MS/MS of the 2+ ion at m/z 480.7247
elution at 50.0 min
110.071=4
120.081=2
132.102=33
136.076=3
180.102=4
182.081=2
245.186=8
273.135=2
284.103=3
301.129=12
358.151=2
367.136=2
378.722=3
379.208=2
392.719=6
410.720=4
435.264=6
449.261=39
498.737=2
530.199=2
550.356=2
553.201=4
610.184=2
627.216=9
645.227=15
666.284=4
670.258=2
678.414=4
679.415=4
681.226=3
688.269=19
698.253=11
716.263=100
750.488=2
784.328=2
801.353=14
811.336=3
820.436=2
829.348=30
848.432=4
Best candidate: YHGGDDALL 99%
PTMs: none
Mass error: -0.0 ppm
Matched intensity: 72%
Species: Homo sapiens
Measured neutral mass: 959.435 Da
Residues the ladder does not order: Y1-H2, G4-D5
Ions assigned: [(110.071, "imm. H"), (132.102, "y1+"), (136.076, "imm. Y"), (245.186, "y2+"), (273.135, "a2+"), (301.129, "b2+"), (358.151, "b3+"), (367.136, "int. HGGD"), (530.199, "b5+"), (627.216, "b6-H2O+"), (645.227, "b6+"), (688.269, "a7+"), (698.253, "b7-H2O+"), (716.263, "b7+"), (801.353, "a8+"), (811.336, "b8-H2O+"), (829.348, "b8+")]

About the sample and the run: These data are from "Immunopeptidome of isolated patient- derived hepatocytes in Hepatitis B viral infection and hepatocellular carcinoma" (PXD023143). The sample was sourced from Homo sapiens. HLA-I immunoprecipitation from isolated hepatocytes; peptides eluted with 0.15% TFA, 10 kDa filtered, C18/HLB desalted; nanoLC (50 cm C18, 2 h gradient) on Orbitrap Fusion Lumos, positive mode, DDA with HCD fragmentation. The sample: extract: HLA-I bound peptides (immunoprecipitation). Take into account that no protease digestion was applied to these peptides. Instrument: Orbitrap Fusion Lumos, HCD.